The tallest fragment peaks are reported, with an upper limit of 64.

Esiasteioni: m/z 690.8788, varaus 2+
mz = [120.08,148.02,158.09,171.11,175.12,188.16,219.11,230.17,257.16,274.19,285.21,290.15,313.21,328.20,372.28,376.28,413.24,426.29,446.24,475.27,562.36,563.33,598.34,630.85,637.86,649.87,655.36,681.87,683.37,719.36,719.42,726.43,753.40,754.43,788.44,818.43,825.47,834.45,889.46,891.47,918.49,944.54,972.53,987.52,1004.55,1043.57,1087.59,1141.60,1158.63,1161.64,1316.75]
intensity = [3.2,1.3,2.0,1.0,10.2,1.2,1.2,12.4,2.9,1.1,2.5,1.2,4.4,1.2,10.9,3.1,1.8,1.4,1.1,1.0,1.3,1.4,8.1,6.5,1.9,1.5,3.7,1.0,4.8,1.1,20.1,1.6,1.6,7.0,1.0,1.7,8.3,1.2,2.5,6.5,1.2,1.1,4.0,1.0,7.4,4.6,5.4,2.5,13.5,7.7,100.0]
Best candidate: (+229.16)-M(+15.99)IGDGVAFAVR
Certainty: 99%
Chemical formula: C58[13C]4H102N15[15N]O17S; Calculated monoisotopic mass: 1379.7434 Da; Error: -0.3 ppm; Intensity explained: 40%; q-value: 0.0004
Ion assignments: {"y1": 175.12, "y2": 274.19, "y5": 563.33, "y7": 719.42, "y8": 834.45, "y9": 891.47, "y9 2+": 446.24, "y10": 1004.55, "b5": 719.36, "b6": 818.43, "b7": 889.46, "y1-NH3": 158.09, "y2-NH3": 257.16, "y3-NH3": 328.20, "y4-NH3": 475.27, "y10-NH3": 987.52, "b2-CH4SO": 426.29, "b4-CH4SO": 598.34, "b5-CH4SO": 655.36, "b6-CH4SO": 754.43, "b7-CH4SO": 825.47, "b8-CH4SO": 972.53, "b9-CH4SO": 1043.57, "precursor-H2O 2+": 681.87, "int(AFA)": 290.15, "immonium F": 120.08, "cleaved tag": 230.17}

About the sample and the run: Protease used: trypsin. Acquired on Orbitrap Fusion Lumos.